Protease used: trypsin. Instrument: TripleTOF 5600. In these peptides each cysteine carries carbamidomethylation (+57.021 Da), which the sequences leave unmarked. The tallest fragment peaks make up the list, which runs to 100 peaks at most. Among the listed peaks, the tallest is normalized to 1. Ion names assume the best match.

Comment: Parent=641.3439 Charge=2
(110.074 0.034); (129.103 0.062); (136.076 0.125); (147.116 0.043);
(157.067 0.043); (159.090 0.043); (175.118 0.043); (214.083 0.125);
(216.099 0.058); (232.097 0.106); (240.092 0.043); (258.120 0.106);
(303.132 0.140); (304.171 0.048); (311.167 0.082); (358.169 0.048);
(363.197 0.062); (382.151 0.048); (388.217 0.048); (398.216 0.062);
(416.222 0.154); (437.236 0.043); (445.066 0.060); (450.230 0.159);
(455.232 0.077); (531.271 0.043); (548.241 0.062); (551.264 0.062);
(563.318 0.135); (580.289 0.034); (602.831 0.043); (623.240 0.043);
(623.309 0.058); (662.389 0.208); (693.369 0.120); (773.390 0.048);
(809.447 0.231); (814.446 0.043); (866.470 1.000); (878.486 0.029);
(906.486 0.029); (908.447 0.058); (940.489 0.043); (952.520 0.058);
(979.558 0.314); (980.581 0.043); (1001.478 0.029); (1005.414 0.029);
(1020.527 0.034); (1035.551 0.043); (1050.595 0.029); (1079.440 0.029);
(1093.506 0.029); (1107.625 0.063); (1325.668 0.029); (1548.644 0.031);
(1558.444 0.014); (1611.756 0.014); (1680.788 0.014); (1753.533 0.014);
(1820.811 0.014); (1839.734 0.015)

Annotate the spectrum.
* 175.118 = y1
* 363.197 = y3
* 450.230 = y4
* 563.318 = y5
* 662.389 = y6
* 809.447 = y7
* 866.470 = y8
* 979.558 = y9
* 1050.595 = y10
* 1107.625 = y11
* 232.097 = b3
* 303.132 = b4
* 416.222 = b5
* 1020.527 = b11
* 214.083 = b3-H2O
* 455.232 = b6-H2O
* 814.446 = b9-H2O
* 388.217 = a5
* 216.099 = int SGA

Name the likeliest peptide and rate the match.
SSGALGFVLSTSR, 99%

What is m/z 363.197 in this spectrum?
Peak at m/z 363.197, assigned y3: the last 3 residues (TSR), charge 1+.

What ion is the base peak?
Ion: y8. m/z: 866.470. Corresponds to the last 8 residues (GFVLSTSR), charge 1+.

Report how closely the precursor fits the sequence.
With a calculated m/z of 641.3435, the error comes to +0.6 ppm.

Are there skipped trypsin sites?
Missed sites: 0.